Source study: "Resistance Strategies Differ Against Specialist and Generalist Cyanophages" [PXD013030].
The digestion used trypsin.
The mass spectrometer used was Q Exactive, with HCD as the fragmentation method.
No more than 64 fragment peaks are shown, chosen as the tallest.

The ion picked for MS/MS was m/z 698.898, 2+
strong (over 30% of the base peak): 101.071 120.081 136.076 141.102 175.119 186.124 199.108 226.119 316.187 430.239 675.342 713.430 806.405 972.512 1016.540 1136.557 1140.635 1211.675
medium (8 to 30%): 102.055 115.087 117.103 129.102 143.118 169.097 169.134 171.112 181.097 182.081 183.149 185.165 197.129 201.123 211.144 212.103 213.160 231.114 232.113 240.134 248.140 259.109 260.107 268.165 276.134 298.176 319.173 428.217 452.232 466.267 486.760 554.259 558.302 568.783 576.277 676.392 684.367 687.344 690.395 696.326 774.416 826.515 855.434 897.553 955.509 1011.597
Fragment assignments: 175.119 -> y(1) | 319.173 -> y(3) | 713.430 -> y(7) | 826.515 -> y(8) | 897.553 -> y(9) | 1011.597 -> y(10) | 1140.635 -> y(11) | 1211.675 -> y(12) | 684.367 -> b(6) | 240.134 -> b(2)-NH3 | 554.259 -> b(5)-NH3 | 428.217 -> int ENAL | 102.055 -> imm(E)
What it could be:
#1 K(cam)AENALPAILSGR 70%
#2 (cam)-KAENALPAILSGR 20%
Localization is not certain.
Observed mass: 1395.781 Da